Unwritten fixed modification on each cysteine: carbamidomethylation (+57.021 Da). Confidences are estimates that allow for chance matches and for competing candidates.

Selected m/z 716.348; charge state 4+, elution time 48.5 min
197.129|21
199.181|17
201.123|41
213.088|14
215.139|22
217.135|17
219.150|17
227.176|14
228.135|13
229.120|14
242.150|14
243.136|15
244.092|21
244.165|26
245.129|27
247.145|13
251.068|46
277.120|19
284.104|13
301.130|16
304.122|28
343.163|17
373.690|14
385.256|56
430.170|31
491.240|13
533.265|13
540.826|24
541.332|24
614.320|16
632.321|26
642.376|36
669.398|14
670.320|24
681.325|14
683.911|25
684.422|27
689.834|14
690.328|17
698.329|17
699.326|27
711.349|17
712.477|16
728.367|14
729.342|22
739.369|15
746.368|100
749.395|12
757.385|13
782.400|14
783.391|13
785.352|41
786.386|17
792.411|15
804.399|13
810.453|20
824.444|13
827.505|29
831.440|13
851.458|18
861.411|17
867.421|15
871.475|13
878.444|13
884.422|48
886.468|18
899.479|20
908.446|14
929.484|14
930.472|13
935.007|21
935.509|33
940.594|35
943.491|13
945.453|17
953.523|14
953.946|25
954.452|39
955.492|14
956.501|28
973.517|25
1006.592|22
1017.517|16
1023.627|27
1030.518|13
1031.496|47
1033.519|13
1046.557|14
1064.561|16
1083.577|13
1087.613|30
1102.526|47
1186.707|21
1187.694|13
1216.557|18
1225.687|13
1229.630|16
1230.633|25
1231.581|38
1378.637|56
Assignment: TKDSTVNPIWNEVFEAFVDNSHGQK (confidence 0.99)
Modifications: none | Calculated mass: 2861.3620 Da | Cleavages seen: 12 of 24
Labelled peaks: {"343.16": "int NEV", "373.69": "b7++", "430.17": "int WNE", "533.27": "b5+", "614.32": "b6-H2O+", "632.32": "b6+", "670.32": "y6+", "689.83": "y12++", "728.37": "b7-H2O+", "729.34": "b7-NH3+", "739.37": "y13++", "746.37": "b7+", "785.35": "y7+", "884.42": "y8+", "953.95": "y16++", "954.45": "y16++ isotope", "956.50": "b9+", "1030.52": "b18-H2O++", "1031.50": "y9+", "1102.53": "y10+", "1231.58": "y11+", "1378.64": "y12+"}

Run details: The material is from Pocillopora acuta. Experimental condition: material: whole larvae (pool of 10); time: planula larva. Digested with trypsin. Acquisition: HCD on Q Exactive HF.